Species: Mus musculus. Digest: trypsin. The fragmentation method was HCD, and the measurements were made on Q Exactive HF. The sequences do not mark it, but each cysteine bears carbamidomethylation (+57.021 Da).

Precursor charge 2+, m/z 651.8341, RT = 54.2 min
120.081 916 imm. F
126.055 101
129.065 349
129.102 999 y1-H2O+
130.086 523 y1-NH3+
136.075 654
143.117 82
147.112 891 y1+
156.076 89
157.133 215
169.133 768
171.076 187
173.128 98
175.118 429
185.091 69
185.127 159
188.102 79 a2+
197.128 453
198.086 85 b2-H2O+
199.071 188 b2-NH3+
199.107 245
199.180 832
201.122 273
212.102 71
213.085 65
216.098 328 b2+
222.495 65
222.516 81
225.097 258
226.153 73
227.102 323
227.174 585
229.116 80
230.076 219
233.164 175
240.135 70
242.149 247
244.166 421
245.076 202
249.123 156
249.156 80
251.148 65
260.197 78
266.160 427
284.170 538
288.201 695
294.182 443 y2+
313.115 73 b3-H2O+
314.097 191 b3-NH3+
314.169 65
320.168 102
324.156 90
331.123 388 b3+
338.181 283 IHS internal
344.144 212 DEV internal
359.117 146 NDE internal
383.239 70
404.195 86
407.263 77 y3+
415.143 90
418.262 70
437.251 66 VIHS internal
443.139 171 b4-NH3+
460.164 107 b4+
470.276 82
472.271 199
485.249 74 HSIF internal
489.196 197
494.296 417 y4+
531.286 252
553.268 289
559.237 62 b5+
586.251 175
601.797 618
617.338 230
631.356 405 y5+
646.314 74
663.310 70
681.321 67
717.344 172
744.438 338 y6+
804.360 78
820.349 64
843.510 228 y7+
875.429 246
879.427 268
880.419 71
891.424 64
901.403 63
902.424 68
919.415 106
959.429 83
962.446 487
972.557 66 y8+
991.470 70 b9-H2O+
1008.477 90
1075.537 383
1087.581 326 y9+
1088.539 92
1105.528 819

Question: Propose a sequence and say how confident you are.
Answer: TNDEVIHSIFK
Probability correct: 99%

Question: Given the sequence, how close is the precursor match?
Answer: Theoretical m/z 651.8381; mass error -6.1 ppm.

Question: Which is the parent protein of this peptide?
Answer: Transportin-3 (Tnpo3, Q6P2B1), residues 356 to 366.

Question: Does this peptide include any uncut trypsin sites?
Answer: No.

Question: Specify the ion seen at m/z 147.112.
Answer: At m/z 147.112: y1+, corresponding to the last residue (K), charge 1+.